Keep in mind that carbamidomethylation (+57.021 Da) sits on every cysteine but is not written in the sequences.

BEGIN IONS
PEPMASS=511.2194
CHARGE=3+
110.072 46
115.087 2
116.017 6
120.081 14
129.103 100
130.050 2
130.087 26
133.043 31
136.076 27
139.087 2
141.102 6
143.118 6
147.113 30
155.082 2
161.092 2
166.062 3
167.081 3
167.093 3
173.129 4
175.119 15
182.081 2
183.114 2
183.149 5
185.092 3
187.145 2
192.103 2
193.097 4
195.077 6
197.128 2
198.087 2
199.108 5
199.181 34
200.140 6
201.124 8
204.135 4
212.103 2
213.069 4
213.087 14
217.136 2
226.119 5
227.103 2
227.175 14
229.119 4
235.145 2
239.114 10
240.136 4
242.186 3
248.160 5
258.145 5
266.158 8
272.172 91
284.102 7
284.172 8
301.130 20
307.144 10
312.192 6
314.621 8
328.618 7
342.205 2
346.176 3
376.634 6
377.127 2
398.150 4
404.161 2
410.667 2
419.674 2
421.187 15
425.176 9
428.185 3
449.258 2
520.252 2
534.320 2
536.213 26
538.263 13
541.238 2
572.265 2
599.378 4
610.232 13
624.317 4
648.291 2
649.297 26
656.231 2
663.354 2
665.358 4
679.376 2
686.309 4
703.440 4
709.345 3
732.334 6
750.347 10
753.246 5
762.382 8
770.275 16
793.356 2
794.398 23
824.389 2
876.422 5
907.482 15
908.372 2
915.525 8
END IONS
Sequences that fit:
#1 CPTCHNIIDNCK, near certain, 99%
PTMs: only the fixed ones
Chemical formula: C60H98N20O21S3
Error: -0.9 ppm
Intensity explained: 40%
Bond coverage: 8 of 11
Order taken from the database: P2-H5
Labelled peaks:
110.07  Imm-H
129.10  y1-H2O
130.09  y1-NH3
133.04  a1
147.11  y1
307.14  y2
328.62  b5^2+
342.21  IID internal
376.63  b6-H2O^2+
377.13  b6-NH3^2+
404.16  y3-NH3
421.19  y3
536.21  y4
649.30  y5
656.23  b5
686.31  y11^2+
753.25  b6-NH3
762.38  y6
770.28  b6
876.42  y7

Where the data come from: The sample was sourced from Mus musculus. The sample: strain: NOD; material: pancreatic islets. The peptides come from proteins digested with trypsin. These spectra were measured on timsTOF. Fragments with a clear isotope pattern were recalculated as singly charged ions.